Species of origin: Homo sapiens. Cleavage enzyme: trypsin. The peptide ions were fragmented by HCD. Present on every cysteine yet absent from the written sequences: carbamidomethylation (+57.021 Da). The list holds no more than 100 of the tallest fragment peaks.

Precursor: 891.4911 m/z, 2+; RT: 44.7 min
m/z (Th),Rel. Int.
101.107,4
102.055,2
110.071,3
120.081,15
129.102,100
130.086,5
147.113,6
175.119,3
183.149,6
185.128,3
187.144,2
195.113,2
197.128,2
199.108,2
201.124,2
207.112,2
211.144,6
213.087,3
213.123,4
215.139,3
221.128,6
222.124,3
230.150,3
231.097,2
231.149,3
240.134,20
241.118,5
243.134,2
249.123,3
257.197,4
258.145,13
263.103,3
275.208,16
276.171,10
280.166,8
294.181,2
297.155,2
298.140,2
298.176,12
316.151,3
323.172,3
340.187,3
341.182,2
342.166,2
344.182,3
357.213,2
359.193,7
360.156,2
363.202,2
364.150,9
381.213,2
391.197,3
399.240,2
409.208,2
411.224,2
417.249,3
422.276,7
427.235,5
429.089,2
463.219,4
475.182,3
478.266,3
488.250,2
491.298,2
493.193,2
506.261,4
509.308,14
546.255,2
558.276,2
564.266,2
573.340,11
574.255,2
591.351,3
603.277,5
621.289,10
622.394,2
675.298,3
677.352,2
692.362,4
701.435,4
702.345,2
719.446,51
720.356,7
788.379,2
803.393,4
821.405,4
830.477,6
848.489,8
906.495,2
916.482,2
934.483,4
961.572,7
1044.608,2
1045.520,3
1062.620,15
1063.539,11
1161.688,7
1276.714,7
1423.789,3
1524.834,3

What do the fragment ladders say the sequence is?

A neutral mass of 1780.968 Da follows from the precursor at m/z 891.4911 with charge 2+.

Stepping through the y ions from the C-terminus, beginning from water plus a proton (19.018):
y1 147.113: +128.095 = K
y2 275.208: +128.095 = K
y3 422.276: +147.068 = F
y4 509.308: +87.032 = S
y5 622.394: +113.086 = L/I
y6 719.446: +97.052 = P
y7 848.489: +129.043 = E
y8 961.572: +113.083 = L/I
y9 1062.620: +101.048 = T
y10 1161.688: +99.068 = V
y11 1276.714: +115.026 = D
y12 1423.789: +147.075 = F
y13 1524.834: +101.045 = T
What is left from the last y ion to MH+: 257.14 = a gap consistent with E + K, or R + T

b ions in order from the N-terminus, measured from a proton (1.007):
b2 258.145: +257.138 = a gap consistent with E + K, or R + T
b3 359.193: +101.048 = T
b4 506.261: +147.068 = F
b5 621.289: +115.028 = D
b6 720.356: +99.067 = V
b7 821.405: +101.049 = T
b8 934.483: +113.078 = L/I
b9 1063.539: +129.056 = E

Combined: <gap 257.138>TFDVTLEPLSFKK. These steps give only the mass of each gap. L stands for leucine or isoleucine, which have the same mass.

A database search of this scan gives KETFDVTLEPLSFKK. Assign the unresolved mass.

257.138 = KE (calculated 257.138)
The whole peptide comes to 1780.961 Da, against 1780.968 measured.

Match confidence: high, 99%
Assignments: 101.11 a1 | 102.06 imm E | 120.08 imm F | 129.10 y1-H2O | 130.09 y1-NH3 | 147.11 y1 | 183.15 int PL-CO | 187.14 int TL-CO | 197.13 int TL-H2O | 201.12 int VT | 211.14 int PL | 213.09 int ET-H2O | 215.14 int TL | 221.13 int TF-CO | 230.15 a2 | 231.10 int ET | 240.13 b2-H2O | 241.12 b2-NH3 | 243.13 int LE | 249.12 int TF | 257.20 y2-H2O | 258.15 b2 | 263.10 int FD | 275.21 y2 | 276.17 int FK | 280.17 int PLS-H2O | 298.14 int DVT-H2O | 298.18 int PLS | 316.15 int DVT | 340.19 int LEP | 341.18 b3-H2O | 342.17 b3-NH3 | 344.18 int TLE | 359.19 b3 | 363.20 int SFK | 364.15 int TFD | 422.28 y3 | 463.22 int TFDV | 478.27 a4 | 488.25 b4-H2O | 491.30 y4-H2O | 493.19 int ETFD | 506.26 b4 | 509.31 y4 | 573.34 int PLSFK | 603.28 b5-H2O | 621.29 b5 | 622.39 y5 | 692.36 a6 | 701.44 y6-H2O | 702.35 b6-H2O | 719.45 y6 | 720.36 b6 | 803.39 b7-H2O | 821.41 b7 | 830.48 y7-H2O | 848.49 y7 | 906.50 a8 | 916.48 b8-H2O | 934.48 b8 | 961.57 y8 | 1044.61 y9-H2O | 1045.52 b9-H2O | 1062.62 y9 | 1063.54 b9 | 1161.69 y10 | 1276.71 y11 | 1423.79 y12 | 1524.83 y13